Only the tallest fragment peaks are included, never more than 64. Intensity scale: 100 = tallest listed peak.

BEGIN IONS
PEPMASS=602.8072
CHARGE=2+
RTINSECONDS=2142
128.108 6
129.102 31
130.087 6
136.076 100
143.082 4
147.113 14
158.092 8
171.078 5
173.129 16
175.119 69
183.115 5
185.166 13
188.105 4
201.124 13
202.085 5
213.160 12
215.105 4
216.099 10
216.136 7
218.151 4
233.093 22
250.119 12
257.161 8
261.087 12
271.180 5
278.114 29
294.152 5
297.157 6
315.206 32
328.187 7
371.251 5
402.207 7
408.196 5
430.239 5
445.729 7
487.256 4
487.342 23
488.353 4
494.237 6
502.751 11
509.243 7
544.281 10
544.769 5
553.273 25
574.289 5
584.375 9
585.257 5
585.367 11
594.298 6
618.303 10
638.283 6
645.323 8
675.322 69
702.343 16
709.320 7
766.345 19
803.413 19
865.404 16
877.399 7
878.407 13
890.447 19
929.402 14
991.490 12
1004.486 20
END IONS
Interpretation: VTNSKGGAWER [0.99]
Monoisotopic mass: 1203.5996 Da; Precursor error: +0.2 ppm; Intensity explained: 36%; Cleavages seen: 7 of 10; Precursor neutral mass: 1203.600 Da; Termini: one end was not made by the enzyme; Order not shown by the fragments: G7-E10
Labelled peaks: 158.092 [y1-NH3], 173.129 [a2], 175.119 [y1], 183.115 [b2-H2O], 201.124 [b2], 297.157 [b3-H2O], 402.207 [y7++], 445.729 [y8++], 494.237 [y9-NH3++], 502.751 [y9++], 544.769 [y10-NH3++], 553.273 [y10++], 594.298 [precursor-NH3++], 618.303 [y5], 675.322 [y6], 803.413 [y7], 890.447 [y8], 1004.486 [y9]

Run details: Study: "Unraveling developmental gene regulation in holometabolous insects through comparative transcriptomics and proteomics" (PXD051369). Material from Bombyx mori was analysed. Enzymatic digestion was performed using trypsin. Setup: Orbitrap Exploris 480, HCD.